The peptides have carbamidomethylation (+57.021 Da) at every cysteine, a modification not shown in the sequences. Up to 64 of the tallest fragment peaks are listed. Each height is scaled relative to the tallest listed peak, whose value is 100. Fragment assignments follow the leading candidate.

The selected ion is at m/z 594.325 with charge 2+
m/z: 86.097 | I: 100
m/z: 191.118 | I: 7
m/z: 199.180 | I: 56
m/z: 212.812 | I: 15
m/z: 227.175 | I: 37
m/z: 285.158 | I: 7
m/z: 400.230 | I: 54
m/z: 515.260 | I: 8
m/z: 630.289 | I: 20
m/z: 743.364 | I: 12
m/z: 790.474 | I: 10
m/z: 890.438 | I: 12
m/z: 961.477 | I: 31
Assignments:
m/z 86.097: imm(L/I)
m/z 199.180: a2
m/z 227.175: b2
m/z 400.230: y3
m/z 515.260: y4
m/z 630.289: y5
m/z 743.364: y6
m/z 890.438: y7
m/z 961.477: y8
Candidates, best first:
#1 ILAFLDDPQR [0.99]
Modified residues: none
Monoisotopic mass: 1186.6346 Da
Share of listed intensity explained: 89%
Backbone bonds with an ion: 6 of 9

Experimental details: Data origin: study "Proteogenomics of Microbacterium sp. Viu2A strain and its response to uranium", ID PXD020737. Sample from Microbacterium sp. Shotgun proteomics of the bacterium Microbacterium sp. Viu2A exposed to 10 µM uranyl nitrate versus an unexposed control. Cells were sampled 30 min, 4 h and 24 h after exposure, and proteins were identified against a database derived from the strain's complete genome. Proteolysis: trypsin. Which instrument? Q Exactive HF.